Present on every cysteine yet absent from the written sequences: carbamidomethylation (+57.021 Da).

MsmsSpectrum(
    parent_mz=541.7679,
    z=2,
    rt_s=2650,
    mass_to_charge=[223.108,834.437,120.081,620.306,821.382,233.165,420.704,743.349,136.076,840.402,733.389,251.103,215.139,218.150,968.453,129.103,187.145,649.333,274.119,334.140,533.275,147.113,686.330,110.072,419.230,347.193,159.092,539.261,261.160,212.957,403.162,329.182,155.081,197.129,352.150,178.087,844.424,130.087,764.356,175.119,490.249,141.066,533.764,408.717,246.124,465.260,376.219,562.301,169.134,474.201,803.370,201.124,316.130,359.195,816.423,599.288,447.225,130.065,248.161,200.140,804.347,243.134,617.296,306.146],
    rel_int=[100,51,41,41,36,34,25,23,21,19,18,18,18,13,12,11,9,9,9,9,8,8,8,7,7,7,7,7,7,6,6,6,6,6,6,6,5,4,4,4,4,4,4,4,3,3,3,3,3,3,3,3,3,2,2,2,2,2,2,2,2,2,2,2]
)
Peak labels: {"imm. F": 120.081, "y(7)": 821.382, "a(2)": 233.165, "y(8)": 968.453, "y(1)-H2O": 129.103, "y(5)": 649.333, "y(1)": 147.113, "imm. W": 159.092, "b(2)": 261.160, "y(1)-NH3": 130.087, "y(6)": 764.356, "y(3)": 376.219, "y(4)": 562.301, "y(7)-H2O": 803.370, "y(3)-NH3": 359.195, "y(2)": 248.161, "y(7)-NH3": 804.347}
Assignment: LFGDSWQTK isolated at M+1
Probability: 0.90
Modifications: none | Theoretical neutral mass: 1080.5240 Da | Share of listed intensity explained: 27% | Bond coverage: 8 of 8 | Observed mass: 1081.521 Da (M+1 peak)
Another precursor seems to contribute: ELPGFSNYR (2+), giving y(1) 175.119, b(2) 243.134, y(4) 539.261, y(5) 686.330, y(6) 743.349, y(7) 840.402

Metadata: Organism: Danio rerio. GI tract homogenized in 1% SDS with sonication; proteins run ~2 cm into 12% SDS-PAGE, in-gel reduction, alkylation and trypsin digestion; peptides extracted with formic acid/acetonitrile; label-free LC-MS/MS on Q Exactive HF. enzyme=trypsin. Instrument and fragmentation method: Q Exactive HF, HCD.